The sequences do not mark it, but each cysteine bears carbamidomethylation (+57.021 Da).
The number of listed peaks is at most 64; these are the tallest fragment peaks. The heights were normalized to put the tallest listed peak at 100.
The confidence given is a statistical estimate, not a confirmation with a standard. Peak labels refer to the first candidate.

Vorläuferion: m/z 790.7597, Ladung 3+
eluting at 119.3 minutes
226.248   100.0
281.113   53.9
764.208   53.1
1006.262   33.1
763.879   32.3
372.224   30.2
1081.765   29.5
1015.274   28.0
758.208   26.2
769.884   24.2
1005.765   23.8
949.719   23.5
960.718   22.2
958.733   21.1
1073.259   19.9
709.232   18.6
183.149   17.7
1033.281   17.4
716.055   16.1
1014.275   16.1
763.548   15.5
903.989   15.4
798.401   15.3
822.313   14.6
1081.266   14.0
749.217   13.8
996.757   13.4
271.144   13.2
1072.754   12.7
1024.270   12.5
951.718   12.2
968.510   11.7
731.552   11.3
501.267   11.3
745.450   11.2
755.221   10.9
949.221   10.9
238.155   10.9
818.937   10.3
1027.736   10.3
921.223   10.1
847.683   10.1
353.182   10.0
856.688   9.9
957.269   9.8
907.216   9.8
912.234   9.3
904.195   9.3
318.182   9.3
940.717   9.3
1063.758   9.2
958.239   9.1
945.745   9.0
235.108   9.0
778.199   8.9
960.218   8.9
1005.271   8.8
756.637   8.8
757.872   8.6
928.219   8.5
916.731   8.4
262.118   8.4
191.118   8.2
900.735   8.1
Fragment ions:
745.450: y7
818.937: y14 2+
903.989: y16 2+
968.510: y17 2+
716.055: y19 3+
Best match: [Gln->pyro-Glu]-QIPIEAVFQKDEMIDIIGVTK [weak]
Observed mass: 2369.257 Da

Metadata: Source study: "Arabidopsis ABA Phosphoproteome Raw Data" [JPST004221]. The sample comes from Arabidopsis thaliana. Sample details: strain: Col-0; genotype: wild type; material: shoot; treatment: abscisic acid (ABA); dose: 50 µM; time: 90 min; extract: phosphopeptide enrichment (HAMMOC). The sample was digested using trypsin. The mass spectrometer used was Q Exactive, with HCD as the fragmentation method.